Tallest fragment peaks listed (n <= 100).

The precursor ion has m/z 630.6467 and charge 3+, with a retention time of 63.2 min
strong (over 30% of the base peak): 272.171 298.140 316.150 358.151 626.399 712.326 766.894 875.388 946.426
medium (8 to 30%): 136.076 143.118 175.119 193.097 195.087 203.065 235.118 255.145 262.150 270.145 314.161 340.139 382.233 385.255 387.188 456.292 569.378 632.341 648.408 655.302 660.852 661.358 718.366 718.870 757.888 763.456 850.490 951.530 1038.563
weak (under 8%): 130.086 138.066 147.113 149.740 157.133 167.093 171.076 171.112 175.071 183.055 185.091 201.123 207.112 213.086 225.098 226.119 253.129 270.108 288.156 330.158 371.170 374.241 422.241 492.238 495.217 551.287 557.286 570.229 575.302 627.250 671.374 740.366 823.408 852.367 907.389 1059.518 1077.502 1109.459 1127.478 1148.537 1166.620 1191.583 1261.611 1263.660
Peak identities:
136.076 imm Y
143.118 GI-CO internal
167.093 GH-CO internal
171.112 GI internal
175.119 y(1)
185.091 PD-CO internal
193.097 a(2)
195.087 GH internal
213.086 PD internal
225.098 SH internal
226.119 PQ internal
235.118 HP internal
255.145 y(2)-NH3
270.108 PDG internal
272.171 y(2)
330.158 a(3)
340.139 b(3)-H2O
358.151 b(3)
382.233 y(7)²⁺
385.255 y(3)
456.292 y(4)
495.217 PDGPQ internal
557.286 y(16)³⁺
569.378 y(5)
570.229 b(5)
575.302 y(11)-NH3²⁺
626.399 y(6)
627.250 b(6)
632.341 y(12)²⁺
660.852 y(13)²⁺
661.358 y(13)²⁺ 13C
718.366 y(14)²⁺
718.870 y(14)²⁺ 13C
757.888 y(15)-H2O²⁺
763.456 y(7)
766.894 y(15)²⁺
850.490 y(8)
852.367 b(8)
951.530 y(9)
1038.563 y(10)
1109.459 b(11)-H2O
1127.478 b(11)
1166.620 y(11)
Ranking:
* YGHPDGPQSTSHGIALPR (0.99)
Modified residues: none
Calculated mass: 1888.9180 Da
Bonds covered: 16 of 17
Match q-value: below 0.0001
Probable second peptide in the scan: DSLAYGYTESR, charge 2, m/z 631.29; its peaks: b(2) 203.065, y(2) 262.150, b(3) 316.150, b(4) 387.188, y(4) 492.238, y(5) 655.302, y(6) 712.326, y(7) 875.388, y(8) 946.426

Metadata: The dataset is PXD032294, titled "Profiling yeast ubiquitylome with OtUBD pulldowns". The material is from Saccharomyces cerevisiae. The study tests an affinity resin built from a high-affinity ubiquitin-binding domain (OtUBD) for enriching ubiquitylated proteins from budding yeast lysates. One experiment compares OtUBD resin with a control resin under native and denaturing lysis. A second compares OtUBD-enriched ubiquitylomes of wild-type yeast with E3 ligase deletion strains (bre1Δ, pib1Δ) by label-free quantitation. Sample details: material: whole cell lysate, affinity pulldown eluate; medium: YPD; time: mid-exponential phase. Digestion: trypsin. The instrument used was Q Exactive.